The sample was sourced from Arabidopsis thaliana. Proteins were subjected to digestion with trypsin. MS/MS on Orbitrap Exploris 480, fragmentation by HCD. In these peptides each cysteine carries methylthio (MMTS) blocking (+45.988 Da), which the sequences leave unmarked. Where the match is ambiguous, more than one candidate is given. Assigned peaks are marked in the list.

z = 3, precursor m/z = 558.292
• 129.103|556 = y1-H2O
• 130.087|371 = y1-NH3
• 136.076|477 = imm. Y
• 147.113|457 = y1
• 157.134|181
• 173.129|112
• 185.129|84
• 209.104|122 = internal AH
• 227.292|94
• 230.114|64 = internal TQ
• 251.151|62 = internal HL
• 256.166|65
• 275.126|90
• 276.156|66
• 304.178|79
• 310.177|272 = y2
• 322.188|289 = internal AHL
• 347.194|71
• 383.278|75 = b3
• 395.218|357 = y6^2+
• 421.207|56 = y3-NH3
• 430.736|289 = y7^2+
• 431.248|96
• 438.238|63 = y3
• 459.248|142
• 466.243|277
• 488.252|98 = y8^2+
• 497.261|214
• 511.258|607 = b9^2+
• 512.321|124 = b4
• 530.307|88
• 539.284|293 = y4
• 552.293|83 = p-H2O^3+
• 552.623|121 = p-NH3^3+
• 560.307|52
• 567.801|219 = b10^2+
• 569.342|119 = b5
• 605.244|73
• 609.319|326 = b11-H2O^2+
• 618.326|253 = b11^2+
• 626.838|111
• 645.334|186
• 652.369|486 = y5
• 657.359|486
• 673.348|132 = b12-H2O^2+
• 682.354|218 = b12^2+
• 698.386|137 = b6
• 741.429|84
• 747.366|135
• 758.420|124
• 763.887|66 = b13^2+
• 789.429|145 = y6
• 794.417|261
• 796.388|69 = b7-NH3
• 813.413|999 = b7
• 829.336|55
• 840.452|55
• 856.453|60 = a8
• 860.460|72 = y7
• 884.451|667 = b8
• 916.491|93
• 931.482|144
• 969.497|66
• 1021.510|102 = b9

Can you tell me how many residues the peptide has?
14 residues in total.

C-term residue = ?
Lysine (K)

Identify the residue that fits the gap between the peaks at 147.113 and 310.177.
The spacing comes out at 163.064. That corresponds to tyrosine (Y), residue mass 163.063.

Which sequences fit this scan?
RLLEGEDAHLTQYK
Estimated probability: 0.99